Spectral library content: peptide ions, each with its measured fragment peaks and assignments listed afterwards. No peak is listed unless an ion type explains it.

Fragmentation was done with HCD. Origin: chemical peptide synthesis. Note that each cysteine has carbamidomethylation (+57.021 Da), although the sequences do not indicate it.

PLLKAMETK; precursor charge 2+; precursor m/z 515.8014
129.102 : 38 = y1-H2O; 130.086 : 8 = y1-NH3; 147.113 : 27 = y1;
183.149 : 61 = a2; 211.144 : 69 = b2; 230.150 : 10 = y2-H2O;
242.186 : 8 = internal LK; 248.160 : 87 = y2; 324.228 : 22 = b3;
410.733 : 14 = y7²⁺; 442.750 : 5 = b8²⁺; 452.324 : 10 = b4;
467.276 : 26 = y8²⁺; 506.796 : 31 = p-H2O²⁺; 508.242 : 9 = y4;
523.360 : 6 = b5; 579.281 : 35 = y5; 654.403 : 8 = b6;
707.375 : 47 = y6; 783.443 : 56 = b7; 802.451 : 4 = y7-H2O;
820.460 : 100 = y7; 866.481 : 4 = b8-H2O; 884.491 : 16 = b8;
933.543 : 17 = y8
How sure: 0.99

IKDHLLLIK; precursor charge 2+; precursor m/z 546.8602
129.102 : 100 = y1-H2O; 130.086 : 11 = y1-NH3; 147.113 : 44 = y1;
225.160 : 3 = b2-NH3; 242.186 : 29 = b2; 244.129 : 3 = internal KD;
260.197 : 18 = y2; 339.203 : 2 = b3-H2O; 357.213 : 15 = b3;
360.724 : 2 = b6²⁺; 366.178 : 2 = internal DHL; 373.281 : 11 = y3;
417.266 : 11 = b7²⁺; 426.271 : 11 = y7²⁺; 466.277 : 2 = a4;
473.808 : 15 = b8²⁺; 479.262 : 4 = internal DHLL; 481.313 : 3 = y8-H2O²⁺;
481.807 : 3 = y8-NH3²⁺; 486.365 : 10 = y4; 490.319 : 80 = y8²⁺;
494.271 : 6 = b4; 537.856 : 37 = p-H2O²⁺; 599.450 : 9 = y5;
607.356 : 8 = b5; 720.441 : 13 = b6; 736.509 : 26 = y6;
805.527 : 2 = a7; 833.525 : 30 = b7; 851.536 : 99 = y7;
918.610 : 3 = a8; 946.609 : 38 = b8; 979.630 : 9 = y8
How sure: 0.99

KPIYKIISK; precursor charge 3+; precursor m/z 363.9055
129.102 : 38 = y1-H2O; 130.086 : 5 = y1-NH3; 136.076 : 4 = immonium Y;
147.113 : 10 = y1; 183.149 : 27 = internal PI-CO; 199.180 : 6 = internal II-CO;
211.144 : 14 = internal PI; 216.134 : 7 = y2-H2O; 226.155 : 2 = b2;
227.175 : 2 = internal II; 230.660 : 10 = y4²⁺; 234.145 : 28 = y2;
292.165 : 6 = internal YK; 307.189 : 2 = b5-NH3²⁺; 321.207 : 5 = y8³⁺;
321.228 : 3 = b3-H2O; 329.217 : 2 = y3-H2O; 339.239 : 5 = b3;
347.229 : 33 = y3; 357.902 : 1 = p-H2O³⁺; 358.230 : 78 = p-NH3³⁺;
372.244 : 3 = b6²⁺; 374.207 : 6 = internal PIY; 376.239 : 2 = y6²⁺;
405.249 : 2 = internal IYK; 420.273 : 1 = b7-NH3²⁺; 428.785 : 1 = b7²⁺;
432.781 : 6 = y7²⁺; 460.313 : 20 = y4; 472.302 : 7 = b8²⁺;
472.798 : 8 = y8-NH3²⁺; 481.307 : 100 = y8²⁺; 485.275 : 7 = b4-NH3;
502.302 : 15 = b4; 518.333 : 3 = internal IYKI; 588.408 : 7 = y5;
612.392 : 1 = b5-H2O; 613.371 : 11 = b5-NH3; 615.386 : 7 = internal PIYKI;
630.397 : 10 = b5; 728.471 : 4 = internal PIYKII; 733.461 : 3 = y6-H2O;
751.471 : 32 = y6; 864.555 : 7 = y7
How sure: 0.99

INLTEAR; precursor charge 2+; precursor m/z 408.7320
112.087 : 4 = immonium R-NH3; 157.109 : 2 = y1-H2O; 158.092 : 18 = y1-NH3;
175.119 : 51 = y1; 183.076 : 2 = internal EA-H2O; 187.144 : 3 = internal LT-CO;
197.129 : 6 = internal LT-H2O; 200.139 : 29 = a2; 201.087 : 2 = internal EA;
203.103 : 4 = internal TE-CO; 211.107 : 22 = b2-NH3; 213.087 : 2 = internal TE-H2O;
215.139 : 5 = internal LT; 228.134 : 49 = b2; 229.130 : 27 = y2-NH3;
231.097 : 10 = internal TE; 246.156 : 100 = y2; 302.135 : 6 = internal TEA;
311.171 : 7 = internal NLT-H2O; 326.170 : 7 = internal LTE-H2O; 329.182 : 4 = internal NLT;
344.182 : 3 = internal LTE; 357.188 : 6 = y3-H2O; 358.172 : 6 = y3-NH3;
375.199 : 28 = y3; 458.233 : 4 = y4-H2O; 459.220 : 9 = y4-NH3;
476.246 : 53 = y4; 572.308 : 4 = y5-NH3; 589.331 : 59 = y5;
685.362 : 4 = y6-H2O; 686.348 : 36 = y6-NH3; 703.373 : 63 = y6
How sure: 0.99

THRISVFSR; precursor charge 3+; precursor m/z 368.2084
110.071 : 2 = immonium H; 120.081 : 10 = immonium F; 175.119 : 8 = y1;
198.111 : 7 = b3²⁺; 205.113 : 6 = y3²⁺; 239.114 : 9 = b2;
245.125 : 2 = y2-NH3; 254.653 : 3 = b4²⁺; 262.151 : 15 = y2;
289.164 : 10 = b5-H2O²⁺; 298.169 : 18 = b5²⁺; 334.526 : 100 = y8³⁺;
338.698 : 5 = b6-H2O²⁺; 347.703 : 6 = b6²⁺; 362.206 : 26 = p-H2O³⁺;
391.208 : 2 = y3-H2O; 392.192 : 3 = y3-NH3; 395.215 : 9 = b3;
409.219 : 57 = y3; 421.237 : 2 = b7²⁺; 423.751 : 2 = y7-H2O²⁺;
424.244 : 2 = y7-NH3²⁺; 432.756 : 59 = y7²⁺; 492.278 : 2 = y8-H2O²⁺;
492.774 : 5 = y8-NH3²⁺; 501.285 : 76 = y8²⁺; 508.288 : 16 = y4;
577.319 : 6 = b5-H2O; 578.303 : 2 = b5-NH3; 666.402 : 2 = a6;
694.399 : 5 = b6; 708.404 : 5 = y6
How sure: 0.99